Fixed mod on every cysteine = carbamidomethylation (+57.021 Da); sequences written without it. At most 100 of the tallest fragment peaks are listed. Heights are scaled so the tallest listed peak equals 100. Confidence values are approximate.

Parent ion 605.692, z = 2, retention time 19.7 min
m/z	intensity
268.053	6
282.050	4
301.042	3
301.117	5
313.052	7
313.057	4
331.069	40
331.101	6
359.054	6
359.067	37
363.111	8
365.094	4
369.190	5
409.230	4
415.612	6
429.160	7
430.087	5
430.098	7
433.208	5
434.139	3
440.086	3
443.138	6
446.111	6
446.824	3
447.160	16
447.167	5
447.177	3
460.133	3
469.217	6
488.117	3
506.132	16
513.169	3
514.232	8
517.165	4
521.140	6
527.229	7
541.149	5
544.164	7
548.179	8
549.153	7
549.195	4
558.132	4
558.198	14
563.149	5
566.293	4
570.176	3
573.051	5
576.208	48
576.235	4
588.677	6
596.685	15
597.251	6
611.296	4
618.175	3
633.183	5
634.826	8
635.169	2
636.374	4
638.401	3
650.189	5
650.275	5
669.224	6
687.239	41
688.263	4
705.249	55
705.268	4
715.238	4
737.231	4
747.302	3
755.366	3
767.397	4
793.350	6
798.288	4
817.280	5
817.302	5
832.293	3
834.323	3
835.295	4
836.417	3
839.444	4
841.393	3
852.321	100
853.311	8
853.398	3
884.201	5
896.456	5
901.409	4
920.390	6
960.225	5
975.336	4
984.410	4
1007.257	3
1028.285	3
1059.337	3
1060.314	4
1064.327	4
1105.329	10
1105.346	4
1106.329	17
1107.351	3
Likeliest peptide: DY(ph)FEEY(ph)GK 99%
PTMs: phosphorylation on Y2 and phosphorylation on Y6; Chemical formula: C49H65N9O23P2; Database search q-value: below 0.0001; Protein's organism: Homo sapiens; Measured neutral mass: 1209.369 Da; Stretches of unproven order: G7-K8
Matched peaks: [(331.069, "a(2)"), (359.067, "b(2)"), (447.167, "y(3)"), (488.117, "b(3)-H2O"), (506.132, "b(3)"), (548.179, "y(7)++"), (558.198, "y(4)-H2O"), (576.208, "y(4)"), (596.685, "precursor-H2O++"), (635.169, "b(4)"), (687.239, "y(5)-H2O"), (705.249, "y(5)"), (834.323, "y(6)-H2O"), (835.295, "y(6)-NH3"), (852.321, "y(6)"), (1007.257, "b(6)")]

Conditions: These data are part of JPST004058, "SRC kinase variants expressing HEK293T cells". The sample is from Homo sapiens. The sample: strain: HEK293T; material: cell lysate; extract: TiO2 phosphopeptide enrichment. Proteolysis was carried out with trypsin.